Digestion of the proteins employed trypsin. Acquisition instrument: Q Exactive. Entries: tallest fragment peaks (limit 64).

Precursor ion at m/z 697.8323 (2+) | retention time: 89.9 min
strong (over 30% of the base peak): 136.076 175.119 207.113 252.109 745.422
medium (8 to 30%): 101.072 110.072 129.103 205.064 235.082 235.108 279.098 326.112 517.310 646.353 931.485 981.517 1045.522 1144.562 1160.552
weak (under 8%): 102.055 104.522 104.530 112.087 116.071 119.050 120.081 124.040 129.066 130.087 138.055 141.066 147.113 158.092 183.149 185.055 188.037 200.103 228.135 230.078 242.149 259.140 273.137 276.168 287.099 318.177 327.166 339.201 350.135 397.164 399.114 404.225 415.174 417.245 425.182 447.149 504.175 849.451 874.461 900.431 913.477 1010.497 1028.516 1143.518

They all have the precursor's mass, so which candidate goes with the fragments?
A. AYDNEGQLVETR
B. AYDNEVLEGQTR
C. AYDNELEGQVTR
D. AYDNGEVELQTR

Answer: D

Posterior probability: 99%
Identified fragments: 101.072 [imm Q]; 102.055 [imm E]; 112.087 [imm R-NH3]; 136.076 [imm Y]; 158.092 [y(1)-NH3]; 175.119 [y(1)]; 207.113 [a(2)]; 230.078 [int DN]; 235.108 [b(2)]; 242.149 [int LQ]; 259.140 [y(2)-NH3]; 276.168 [y(2)]; 279.098 [int YD]; 287.099 [int DNG]; 350.135 [b(3)]; 404.225 [y(3)]; 447.149 [b(4)-NH3]; 504.175 [b(5)-NH3]; 517.310 [y(4)]; 646.353 [y(5)]; 745.422 [y(6)]; 874.461 [y(7)]; 913.477 [y(8)-H2O]; 931.485 [y(8)]; 1045.522 [y(9)]; 1143.518 [y(10)-NH3]; 1160.552 [y(10)]